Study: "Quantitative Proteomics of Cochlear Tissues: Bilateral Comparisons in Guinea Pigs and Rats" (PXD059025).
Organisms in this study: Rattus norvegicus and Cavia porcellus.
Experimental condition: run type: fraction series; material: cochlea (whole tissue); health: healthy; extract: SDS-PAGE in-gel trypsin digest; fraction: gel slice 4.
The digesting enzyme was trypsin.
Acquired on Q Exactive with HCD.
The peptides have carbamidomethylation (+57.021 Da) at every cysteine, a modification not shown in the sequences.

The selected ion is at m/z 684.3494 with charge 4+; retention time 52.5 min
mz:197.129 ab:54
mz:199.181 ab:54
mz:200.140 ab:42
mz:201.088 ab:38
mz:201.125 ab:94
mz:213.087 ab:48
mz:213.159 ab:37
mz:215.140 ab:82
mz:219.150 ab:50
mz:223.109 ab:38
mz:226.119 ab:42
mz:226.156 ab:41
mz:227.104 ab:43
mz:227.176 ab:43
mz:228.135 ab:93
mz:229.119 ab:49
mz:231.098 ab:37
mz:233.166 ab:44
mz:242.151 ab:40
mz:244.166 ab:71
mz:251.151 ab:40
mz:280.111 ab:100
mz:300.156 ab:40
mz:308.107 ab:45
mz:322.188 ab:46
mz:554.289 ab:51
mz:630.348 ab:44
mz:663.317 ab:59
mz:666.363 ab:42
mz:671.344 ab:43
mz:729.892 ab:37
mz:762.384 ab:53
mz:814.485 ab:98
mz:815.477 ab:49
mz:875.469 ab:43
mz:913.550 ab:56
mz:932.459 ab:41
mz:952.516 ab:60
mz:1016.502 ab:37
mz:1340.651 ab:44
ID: GFCFVSYLAHLVGDQDQFDKFLK (60%)
Measured neutral mass: 2733.368 Da
Peak annotations:
y11	1340.651